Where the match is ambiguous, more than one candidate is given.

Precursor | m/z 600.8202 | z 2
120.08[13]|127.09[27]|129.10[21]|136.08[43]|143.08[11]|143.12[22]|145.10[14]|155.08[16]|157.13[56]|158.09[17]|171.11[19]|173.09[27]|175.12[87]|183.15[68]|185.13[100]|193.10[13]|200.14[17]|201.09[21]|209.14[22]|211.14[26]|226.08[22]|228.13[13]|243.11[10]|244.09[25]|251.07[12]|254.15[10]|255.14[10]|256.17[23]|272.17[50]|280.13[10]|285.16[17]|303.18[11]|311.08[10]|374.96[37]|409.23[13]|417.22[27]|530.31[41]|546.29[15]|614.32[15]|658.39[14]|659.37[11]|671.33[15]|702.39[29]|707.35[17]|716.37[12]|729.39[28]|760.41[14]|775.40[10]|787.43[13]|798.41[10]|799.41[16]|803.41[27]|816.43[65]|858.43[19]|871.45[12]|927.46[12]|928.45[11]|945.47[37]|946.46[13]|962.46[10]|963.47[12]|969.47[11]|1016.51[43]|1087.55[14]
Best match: LAAENTALNQR
Est. probability: 99%
Elemental formula: C49H85N17O18
Calculated monoisotopic mass: 1199.6258 Da
Mass error: -0.0 ppm
Share of listed intensity explained: 51%
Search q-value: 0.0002
Observed mass: 1199.626 Da
Peak annotations: 185.13 -> b2, 175.12 -> y1, 816.43 -> y7, 157.13 -> a2, 1016.51 -> y9, 530.31 -> y4, 945.47 -> y8, 702.39 -> y6, 417.22 -> y3, 173.09 -> internal TA, 244.09 -> internal EN, 256.17 -> b3, 226.08 -> internal EN-H2O, 201.09 -> internal AE, 158.09 -> y1-NH3, 200.14 -> internal LN-CO, 155.08 -> internal TA-H2O, 799.41 -> y7-NH3, 145.10 -> internal TA-CO, 1087.55 -> y10, 228.13 -> internal LN, 927.46 -> y8-H2O, 143.08 -> internal AA, 928.45 -> y8-NH3, 303.18 -> y2, 243.11 -> internal NQ

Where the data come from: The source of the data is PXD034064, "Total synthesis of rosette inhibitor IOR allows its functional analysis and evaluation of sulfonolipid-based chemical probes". Proteins were cut into peptides with trypsin.